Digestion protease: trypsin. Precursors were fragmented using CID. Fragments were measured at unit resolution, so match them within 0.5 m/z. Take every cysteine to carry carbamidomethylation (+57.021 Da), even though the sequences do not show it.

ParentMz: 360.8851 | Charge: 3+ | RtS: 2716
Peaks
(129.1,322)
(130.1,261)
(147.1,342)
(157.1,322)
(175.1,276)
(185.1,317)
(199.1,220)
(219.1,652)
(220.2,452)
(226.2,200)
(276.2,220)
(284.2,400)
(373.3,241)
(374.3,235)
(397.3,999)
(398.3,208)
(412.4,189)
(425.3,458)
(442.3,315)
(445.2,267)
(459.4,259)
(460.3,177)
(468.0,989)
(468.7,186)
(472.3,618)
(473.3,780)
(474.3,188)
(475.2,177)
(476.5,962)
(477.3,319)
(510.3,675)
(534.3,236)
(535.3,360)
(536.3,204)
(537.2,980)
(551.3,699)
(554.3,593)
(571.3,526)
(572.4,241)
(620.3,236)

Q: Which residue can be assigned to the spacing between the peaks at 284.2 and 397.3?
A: Observed difference: 113.1. Matching residue: leucine or isoleucine (L/I). Residue mass: 113.1.

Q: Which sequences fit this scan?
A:
1. KEALELLHK: high

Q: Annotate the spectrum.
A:
| m/z | ion |
|---|---|
| 397.3 | y3+ |
| 468.0 | b8++ |
| 510.3 | y4+ |
| 571.3 | b5+ |
| 284.2 | y2+ |
| 147.1 | y1+ |
| 129.1 | y1-H2O+ |
| 477.3 | y8++ |
| 442.3 | b4+ |
| 572.4 | b5+ iso1 |
| 199.1 | y3++ |
| 398.3 | y3+ iso1 |
| 412.4 | y7++ |

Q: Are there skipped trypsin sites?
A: The sequence shows 1: after K1.

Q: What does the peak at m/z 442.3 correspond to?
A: You are looking at b4+ at m/z 442.3, which corresponds to the first 4 residues (KEAL), charge 1+.